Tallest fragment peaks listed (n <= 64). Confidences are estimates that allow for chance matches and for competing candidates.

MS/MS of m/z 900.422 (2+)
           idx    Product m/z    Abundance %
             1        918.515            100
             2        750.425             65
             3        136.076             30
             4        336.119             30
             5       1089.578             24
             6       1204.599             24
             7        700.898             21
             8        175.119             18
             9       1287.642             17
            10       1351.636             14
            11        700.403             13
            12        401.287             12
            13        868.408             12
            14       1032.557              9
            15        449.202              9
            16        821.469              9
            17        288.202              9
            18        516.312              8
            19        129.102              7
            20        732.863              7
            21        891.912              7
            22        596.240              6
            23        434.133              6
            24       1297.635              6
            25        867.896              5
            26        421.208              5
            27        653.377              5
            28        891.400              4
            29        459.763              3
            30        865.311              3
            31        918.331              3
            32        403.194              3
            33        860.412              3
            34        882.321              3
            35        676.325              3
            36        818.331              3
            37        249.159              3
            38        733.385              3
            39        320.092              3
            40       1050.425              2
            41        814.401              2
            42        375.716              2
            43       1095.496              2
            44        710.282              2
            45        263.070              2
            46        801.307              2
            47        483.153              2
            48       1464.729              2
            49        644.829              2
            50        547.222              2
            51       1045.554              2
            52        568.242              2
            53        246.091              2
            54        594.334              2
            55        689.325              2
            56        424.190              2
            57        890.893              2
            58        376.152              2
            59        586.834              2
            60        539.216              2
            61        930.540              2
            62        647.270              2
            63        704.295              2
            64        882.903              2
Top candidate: GDYIM(+15.99)DGNPAPHDILR
Conf.: 0.99
PTMs: oxidation on M5
Formula: C77H118N22O26S
Theoretical neutral mass: 1798.8308 Da
Backbone bonds with an ion: 14 of 15
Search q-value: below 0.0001
Source protein: DNA-directed RNA polymerase subunit beta' (rpoC, A1B017)
Position in protein: 1202-1217
Taxon: Paracoccus denitrificans
Measured neutral mass: 1798.829 Da
Residues whose order the peaks leave open: G1-D2
Annotated peaks:
136.08: Imm-Y
175.12: y1
263.07: M(+15.99)D internal
288.20: y2
320.09: M(+15.99)DG internal
336.12: b3
376.15: IM(+15.99)D internal
401.29: y3
421.21: a4
424.19: YIM(+15.99) internal
434.13: M(+15.99)DGN internal
449.20: b4
459.76: y8^2+
516.31: y4
539.22: DYIM(+15.99) internal
568.24: a5
596.24: b5
647.27: b6-CH4SO
653.38: y5
676.33: y12^2+
732.86: y13^2+
733.39: y6-NH3
750.43: y6
814.40: y14^2+
818.33: b8-CH4SO
821.47: y7
865.31: b8-NH3
882.32: b8
891.40: precursor-H2O^2+
891.91: precursor-NH3^2+
918.52: y8
1032.56: y9
1050.43: b10
1089.58: y10
1204.60: y11
1287.64: y12-CH4SO
1351.64: y12
1464.73: y13

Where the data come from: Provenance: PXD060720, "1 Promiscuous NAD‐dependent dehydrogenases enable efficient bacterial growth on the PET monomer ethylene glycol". The biological source of the sample is Paracoccus denitrificans SD1. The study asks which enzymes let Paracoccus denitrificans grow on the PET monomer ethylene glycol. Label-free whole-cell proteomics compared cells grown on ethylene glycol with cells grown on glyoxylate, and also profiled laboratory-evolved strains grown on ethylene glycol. Recorded for this sample: material: cells. Digestion enzyme: trypsin. Note that the data were acquired on Orbitrap Exploris 480 with HCD fragmentation.